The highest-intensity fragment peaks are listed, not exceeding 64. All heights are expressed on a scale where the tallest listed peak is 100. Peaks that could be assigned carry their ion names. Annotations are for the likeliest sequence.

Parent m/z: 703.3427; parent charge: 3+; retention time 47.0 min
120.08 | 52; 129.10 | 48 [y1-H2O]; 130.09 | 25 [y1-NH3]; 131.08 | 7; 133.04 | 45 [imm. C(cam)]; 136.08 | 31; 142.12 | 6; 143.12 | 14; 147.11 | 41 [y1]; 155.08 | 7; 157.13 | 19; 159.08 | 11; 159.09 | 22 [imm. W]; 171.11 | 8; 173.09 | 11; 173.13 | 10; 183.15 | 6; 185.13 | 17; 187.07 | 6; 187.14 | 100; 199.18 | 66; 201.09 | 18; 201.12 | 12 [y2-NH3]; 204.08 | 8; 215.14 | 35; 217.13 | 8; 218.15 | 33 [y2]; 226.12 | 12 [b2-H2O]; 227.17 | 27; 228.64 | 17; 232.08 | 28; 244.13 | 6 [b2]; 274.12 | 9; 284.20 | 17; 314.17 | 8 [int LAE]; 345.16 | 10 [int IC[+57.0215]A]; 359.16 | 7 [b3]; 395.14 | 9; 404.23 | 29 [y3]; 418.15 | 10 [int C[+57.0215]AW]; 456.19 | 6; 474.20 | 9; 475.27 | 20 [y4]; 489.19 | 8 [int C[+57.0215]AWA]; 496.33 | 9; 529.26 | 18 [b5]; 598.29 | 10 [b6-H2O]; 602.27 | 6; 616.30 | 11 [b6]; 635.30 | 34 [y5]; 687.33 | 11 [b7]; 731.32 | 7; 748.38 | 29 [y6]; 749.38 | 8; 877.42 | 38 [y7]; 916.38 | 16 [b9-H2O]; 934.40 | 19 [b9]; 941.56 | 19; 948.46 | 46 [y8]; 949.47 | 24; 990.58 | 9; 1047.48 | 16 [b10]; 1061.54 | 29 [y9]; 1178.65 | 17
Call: DKDAVSAC[+57.0215]SLLAEIC[+57.0215]AWAK (secure)
Modified residues: carbamidomethylation on C8 and carbamidomethylation on C15 | Theoretical neutral mass: 2107.0078 Da | Mass error: -0.7 ppm | Explained intensity: 48% | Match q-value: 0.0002 | Measured neutral mass: 2107.006 Da | Order not fixed by the main ion series: D1-K2, A4-V5, C8-S9

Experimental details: Protein digestion was performed with trypsin. Mass spectrometer Q Exactive HF, fragmentation HCD.